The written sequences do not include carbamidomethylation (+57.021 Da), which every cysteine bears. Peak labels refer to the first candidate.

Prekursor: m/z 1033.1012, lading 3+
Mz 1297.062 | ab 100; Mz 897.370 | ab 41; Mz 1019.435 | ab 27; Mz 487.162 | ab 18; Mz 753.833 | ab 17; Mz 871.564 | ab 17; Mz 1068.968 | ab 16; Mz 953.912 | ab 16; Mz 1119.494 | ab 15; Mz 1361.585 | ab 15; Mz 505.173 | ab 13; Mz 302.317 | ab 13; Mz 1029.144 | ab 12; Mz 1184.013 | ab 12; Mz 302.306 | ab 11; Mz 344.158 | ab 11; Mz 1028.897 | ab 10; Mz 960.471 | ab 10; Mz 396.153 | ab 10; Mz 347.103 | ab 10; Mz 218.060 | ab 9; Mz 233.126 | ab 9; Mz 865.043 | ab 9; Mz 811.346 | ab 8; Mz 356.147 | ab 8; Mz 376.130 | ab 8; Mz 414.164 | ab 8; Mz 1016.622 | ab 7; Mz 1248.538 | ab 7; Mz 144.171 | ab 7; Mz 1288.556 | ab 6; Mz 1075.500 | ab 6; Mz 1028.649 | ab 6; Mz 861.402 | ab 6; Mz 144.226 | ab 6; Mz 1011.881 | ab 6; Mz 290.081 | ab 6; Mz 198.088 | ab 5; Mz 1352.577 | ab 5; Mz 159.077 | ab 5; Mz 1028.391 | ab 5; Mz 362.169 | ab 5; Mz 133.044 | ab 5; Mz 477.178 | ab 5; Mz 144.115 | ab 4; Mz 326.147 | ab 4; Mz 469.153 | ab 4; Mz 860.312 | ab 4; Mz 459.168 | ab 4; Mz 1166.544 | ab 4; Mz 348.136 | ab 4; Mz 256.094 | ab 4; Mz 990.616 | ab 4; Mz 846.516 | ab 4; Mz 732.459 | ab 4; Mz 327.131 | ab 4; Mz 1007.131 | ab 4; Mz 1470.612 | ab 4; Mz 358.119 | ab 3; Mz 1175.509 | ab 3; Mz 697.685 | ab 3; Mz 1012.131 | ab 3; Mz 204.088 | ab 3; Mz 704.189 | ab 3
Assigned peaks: 861.402 [y9], 960.471 [y10 +V], 1075.500 [y11 +D], 753.833 [y14^2 +CRD], 811.346 [y15^2 +D], 897.370 [y17^2 +GD], 953.912 [y18^2 +I], 1019.435 [y19^2 +M], 1068.968 [y20^2 +V], 1119.494 [y21^2 +T], 1184.013 [y22^2 +E], 1248.538 [y23^2 +E], 1297.062 [y24^2 +P], 159.077 [b2 +GT], 376.130 [b4 +GC], 505.173 [b5 +E], 860.312 [b8 +PEE], 1361.585 [b13], 1175.509 [y22-NH3^2], 1288.556 [y24-NH3^2], 1352.577 [y25-H2O^2], 198.088 [b3-H2O], 358.119 [b4-H2O], 487.162 [b5-H2O], 348.136 [a4], 477.178 [a5], 218.060 [int. GC], 290.081 [int. CE], 347.103 [int. GCE], 356.147 [int. EPE], 133.044 [immonium C(cam)]
Best match: GTGCEPEETVMIGDDCRDDVGGAQNAGMR (confidence 99%)
Mods: only the fixed ones | Monoisotopic mass: 3096.2641 Da | Matched intensity: 66% | Bonds covered: 16 of 28 | Stretches of unproven order: G1-T2, G3-C4, C16-D18, G21-R29

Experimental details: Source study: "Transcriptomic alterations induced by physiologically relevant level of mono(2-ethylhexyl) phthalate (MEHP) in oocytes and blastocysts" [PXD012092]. The sample analysed here came from Bos taurus. The sample: material: in vitro matured oocytes (pool of 200). Peptides were generated by digestion with trypsin. MS used: Q Exactive.